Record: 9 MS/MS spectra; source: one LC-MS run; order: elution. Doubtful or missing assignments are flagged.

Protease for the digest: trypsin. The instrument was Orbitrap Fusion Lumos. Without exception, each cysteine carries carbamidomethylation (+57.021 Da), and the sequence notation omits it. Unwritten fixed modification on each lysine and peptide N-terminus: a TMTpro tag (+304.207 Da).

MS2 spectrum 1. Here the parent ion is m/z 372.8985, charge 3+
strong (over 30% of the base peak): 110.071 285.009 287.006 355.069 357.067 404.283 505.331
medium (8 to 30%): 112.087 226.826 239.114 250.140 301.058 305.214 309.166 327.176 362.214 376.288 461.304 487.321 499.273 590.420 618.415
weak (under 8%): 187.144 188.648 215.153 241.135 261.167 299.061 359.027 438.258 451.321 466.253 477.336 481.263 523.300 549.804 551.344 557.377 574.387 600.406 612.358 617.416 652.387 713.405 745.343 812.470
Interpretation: VTLRGE(-h2o)R (0.80)
Fragment ions:
112.087  imm R-17
241.135  y4-18^2
250.140  y4^2
305.214  tag ion
376.288  a1
404.283  b1
477.336  a2
481.263  y4-18
487.321  b2-18
499.273  y4
505.331  b2
590.420  a3
600.406  b3-18
612.358  y5
618.415  b3
713.405  y6

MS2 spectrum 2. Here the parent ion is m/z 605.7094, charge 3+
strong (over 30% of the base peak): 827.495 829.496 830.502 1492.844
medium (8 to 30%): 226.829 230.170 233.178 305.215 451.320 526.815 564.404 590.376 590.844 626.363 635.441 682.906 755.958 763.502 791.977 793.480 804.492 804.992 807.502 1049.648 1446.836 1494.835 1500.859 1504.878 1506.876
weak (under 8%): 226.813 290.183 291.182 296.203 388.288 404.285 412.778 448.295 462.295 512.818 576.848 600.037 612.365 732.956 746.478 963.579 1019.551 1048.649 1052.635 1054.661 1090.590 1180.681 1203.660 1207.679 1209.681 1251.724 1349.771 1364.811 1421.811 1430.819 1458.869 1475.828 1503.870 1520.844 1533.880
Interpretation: S(fo)KAEQALK (0.90)
Fragment ions:
305.215  tag ion
451.320  y1
462.295  b3^2
526.815  b4^2
564.404  y2
590.844  b5^2
600.037  prec-17^3
626.363  b6^2
635.441  y3
682.906  b7^2
746.478  y4-17
763.502  y4
963.579  y6
1180.681  b5
1251.724  b6
1364.811  b7

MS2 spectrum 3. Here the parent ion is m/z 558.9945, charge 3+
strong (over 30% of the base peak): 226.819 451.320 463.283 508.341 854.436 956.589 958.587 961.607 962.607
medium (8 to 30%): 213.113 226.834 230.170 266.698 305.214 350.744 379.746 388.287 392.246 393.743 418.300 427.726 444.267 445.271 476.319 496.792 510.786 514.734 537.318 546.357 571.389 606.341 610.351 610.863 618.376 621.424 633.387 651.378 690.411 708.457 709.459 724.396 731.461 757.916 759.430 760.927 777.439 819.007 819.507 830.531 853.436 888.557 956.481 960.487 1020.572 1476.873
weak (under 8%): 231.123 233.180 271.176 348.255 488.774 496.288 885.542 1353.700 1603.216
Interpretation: SAFNEISLGK selected as M+1 (0.99)
From protein: Sugar ABC transporter, ATP-binding protein (rbsA, Q6MQM1)
Position in protein: 479-488
Fragment ions:
305.214  tag ion
392.246  b1
445.271  b2-18
451.320  y1
463.283  b2
508.341  y2
610.351  b3
621.424  y3
708.457  y4
709.459  y4 13C
724.396  b4
853.436  b5
854.436  b5 13C

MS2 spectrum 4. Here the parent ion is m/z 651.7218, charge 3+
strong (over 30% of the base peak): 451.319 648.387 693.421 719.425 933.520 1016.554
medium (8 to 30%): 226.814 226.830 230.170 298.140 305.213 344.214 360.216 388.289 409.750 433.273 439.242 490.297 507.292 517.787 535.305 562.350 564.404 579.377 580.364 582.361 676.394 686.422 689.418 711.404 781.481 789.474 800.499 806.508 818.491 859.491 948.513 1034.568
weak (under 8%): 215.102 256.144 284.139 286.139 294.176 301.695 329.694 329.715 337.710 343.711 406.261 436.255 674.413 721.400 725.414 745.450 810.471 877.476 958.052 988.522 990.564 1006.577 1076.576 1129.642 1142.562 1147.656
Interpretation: TT(fo)IAVDTIINQK (0.85); T(fo)TIAVDTIINQK (0.05)
The fragments leave the site open.
From protein: ATP synthase subunit alpha (atpA, Q6MGM5)
Position in protein: 178-189
Fragment ions under the best match:
215.102  int(VD)
286.139  int(AVD)
305.213  tag ion
406.261  b1
451.319  y1
535.305  b2
562.350  y2-17
579.377  y2
648.387  b3
676.394  y3-17
693.421  y3
719.425  b4
789.474  y4-17
806.508  y4
818.491  b5
933.520  b6
1006.577  a7
1016.554  b7-18
1034.568  b7
1129.642  b8-18
1147.656  b8

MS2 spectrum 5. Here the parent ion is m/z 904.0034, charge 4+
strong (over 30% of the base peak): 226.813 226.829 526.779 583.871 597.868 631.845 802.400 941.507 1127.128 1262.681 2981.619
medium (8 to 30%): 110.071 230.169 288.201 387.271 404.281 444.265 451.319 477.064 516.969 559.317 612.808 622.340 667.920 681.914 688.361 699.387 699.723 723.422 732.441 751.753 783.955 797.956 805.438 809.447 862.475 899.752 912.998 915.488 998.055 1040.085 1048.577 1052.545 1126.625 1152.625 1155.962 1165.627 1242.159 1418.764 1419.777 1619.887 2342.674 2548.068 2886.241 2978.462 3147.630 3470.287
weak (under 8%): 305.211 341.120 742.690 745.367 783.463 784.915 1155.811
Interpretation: VT(fo)GATKPATMETGLTVGVPLHINEGDVLR (0.40); VTGAT(fo)KPATMETGLTVGVPLHINEGDVLR (0.40); VTGATKPAT(fo)METGLTVGVPLHINEGDVLR (0.10)
The fragments leave the site open.
From protein: Elongation factor P (efp, Q6MKB4)
Position in protein: 145-173
Fragment ions under the best match:
110.071  imm H
288.201  y2
305.211  tag ion
387.271  y3
404.281  b1
526.779  y9^2
559.317  y5
597.868  b6^2
631.845  y11^2
681.914  b8^2
688.361  y6
732.441  b9^2
797.956  b10^2
802.400  y7
862.475  b11^2
899.752  prec-17^4
912.998  b12^2
915.488  y8
941.507  b13^2
998.055  b14^2
1048.577  b15^2
1052.545  y9
1126.625  b17^2
1127.128  b17^2 13C
1165.627  y10
1262.681  y11
1418.764  y13
1419.777  y13 13C

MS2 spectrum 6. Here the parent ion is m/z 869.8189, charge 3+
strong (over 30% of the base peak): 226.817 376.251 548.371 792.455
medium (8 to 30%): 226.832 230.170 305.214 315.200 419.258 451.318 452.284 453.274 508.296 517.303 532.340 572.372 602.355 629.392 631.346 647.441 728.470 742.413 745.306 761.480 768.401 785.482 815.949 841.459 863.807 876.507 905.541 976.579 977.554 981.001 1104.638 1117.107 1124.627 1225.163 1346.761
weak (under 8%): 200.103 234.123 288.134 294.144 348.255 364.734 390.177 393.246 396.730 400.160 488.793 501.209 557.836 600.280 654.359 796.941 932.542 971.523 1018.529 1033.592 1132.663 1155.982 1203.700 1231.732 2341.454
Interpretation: APVGVGFTVVDHFTN(deam)NVPK (0.98)
From protein: 4-hydroxyphenylpyruvate dioxygenase (Bd3543, Q6MHJ8)
Position in protein: 151-169
Fragment ions:
305.214  tag ion
348.255  a1
376.251  b1
400.160  int(DHF)
451.318  y1
501.209  int(DHFT)
548.371  y2
572.372  b3
629.392  b4
631.346  y8^2
647.441  y3
742.413  b12^2
761.480  y4
785.482  b6
815.949  b13^2
863.807  prec-18^3
876.507  y5
932.542  b7
977.554  y6
981.001  b16^2
1018.529  y16^2
1033.592  b8
1124.627  y7
1132.663  b9
1231.732  b10
1346.761  b11

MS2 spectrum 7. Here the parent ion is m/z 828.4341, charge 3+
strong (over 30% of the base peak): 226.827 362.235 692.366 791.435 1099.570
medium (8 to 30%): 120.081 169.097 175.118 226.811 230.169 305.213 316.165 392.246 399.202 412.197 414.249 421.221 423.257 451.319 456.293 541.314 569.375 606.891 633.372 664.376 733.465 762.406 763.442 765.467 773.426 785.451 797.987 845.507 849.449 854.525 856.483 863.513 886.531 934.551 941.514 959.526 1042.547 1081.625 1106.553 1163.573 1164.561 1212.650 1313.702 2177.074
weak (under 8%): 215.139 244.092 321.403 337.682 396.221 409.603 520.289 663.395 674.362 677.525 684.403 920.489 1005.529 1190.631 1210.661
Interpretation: GW(ox)QVPAFTLGGEATDIVVM(ox)R (0.75)
Fragment ions:
120.081  imm F
175.118  y1
244.092  int(GGE)
305.213  tag ion
316.165  int(PAF)
362.235  b1
396.221  int(QVPA)
421.221  y3
456.293  y4-64
520.289  y4
569.375  y5-64
633.372  y5
664.376  a3
674.362  b3-18
684.403  y6-64
692.366  b3
763.442  a4
773.426  b4-18
785.451  y7-64
791.435  b4
849.449  y7
856.483  y8-64
920.489  y8
941.514  b6-18
959.526  b6
1042.547  y10-64
1099.570  y11-64
1106.553  y10
1163.573  y11
1212.650  y12-64
1313.702  y13-64

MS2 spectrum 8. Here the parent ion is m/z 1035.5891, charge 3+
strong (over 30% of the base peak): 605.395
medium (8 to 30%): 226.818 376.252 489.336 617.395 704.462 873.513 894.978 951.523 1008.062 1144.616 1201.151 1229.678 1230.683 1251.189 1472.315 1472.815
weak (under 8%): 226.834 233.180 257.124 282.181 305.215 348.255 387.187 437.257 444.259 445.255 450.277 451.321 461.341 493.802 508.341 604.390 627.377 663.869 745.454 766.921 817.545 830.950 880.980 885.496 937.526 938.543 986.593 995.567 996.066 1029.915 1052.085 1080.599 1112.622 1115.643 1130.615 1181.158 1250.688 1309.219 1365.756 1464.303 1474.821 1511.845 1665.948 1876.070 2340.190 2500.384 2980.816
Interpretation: AIQQQIENPLAQQILSGELVPGK and a sodium ion in place of a proton (+21.982 Da), position not fixed by the fragments (0.90)
Fragment ions:
257.124  int(QQ)
282.181  int(PLA)
305.215  tag ion
348.255  a1
376.252  b1
451.321  y1
461.341  a2
489.336  b2
508.341  y2
605.395  y3
617.395  b3
704.462  y4
745.454  b4
817.545  y5
873.513  b5
938.543  y15^2
986.593  b6
995.567  y16^2
996.066  y16^2 13C
1029.915  prec-17^3
1112.622  y8
1115.643  b7
1229.678  b8
1230.683  b8 13C
1665.948  y13
1876.070  y15
2500.384  b20

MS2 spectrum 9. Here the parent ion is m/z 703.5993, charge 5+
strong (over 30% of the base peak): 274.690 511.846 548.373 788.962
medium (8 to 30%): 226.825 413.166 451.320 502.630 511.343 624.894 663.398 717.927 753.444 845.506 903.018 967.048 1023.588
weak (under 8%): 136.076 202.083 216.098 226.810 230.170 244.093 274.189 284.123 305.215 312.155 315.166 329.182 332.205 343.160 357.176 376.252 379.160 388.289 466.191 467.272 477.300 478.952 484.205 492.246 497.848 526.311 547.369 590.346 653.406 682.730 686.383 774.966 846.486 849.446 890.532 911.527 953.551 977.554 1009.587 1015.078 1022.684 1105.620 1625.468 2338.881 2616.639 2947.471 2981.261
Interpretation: ATLKPEGQ(deam)AALDQLYSQLSNLDPK (0.99)
Fragment ions:
136.076  imm Y
202.083  int(SN)
216.098  int(SQ)
244.093  int(DQ)
274.690  y2^2
284.123  int(PEG)
305.215  tag ion
315.166  int(LSN)
329.182  int(SQL)
332.205  y3^2
343.160  int(NLD)
357.176  int(LDQ)
376.252  b1
379.160  int(YSQ)
413.166  int(PEGQ(deam))
451.320  y1
477.300  b2
484.205  int(PEGQ(deam)A)
492.246  int(QLYS)
511.846  b4^2
548.373  y2
624.894  b6^2
653.406  b7^2
663.398  y3
717.927  b8^2
753.444  b9^2
788.962  b10^2
845.506  b11^2
890.532  y5
903.018  b12^2
967.048  b13^2
977.554  y6
1015.078  b14-17^2
1022.684  b4
1023.588  b14^2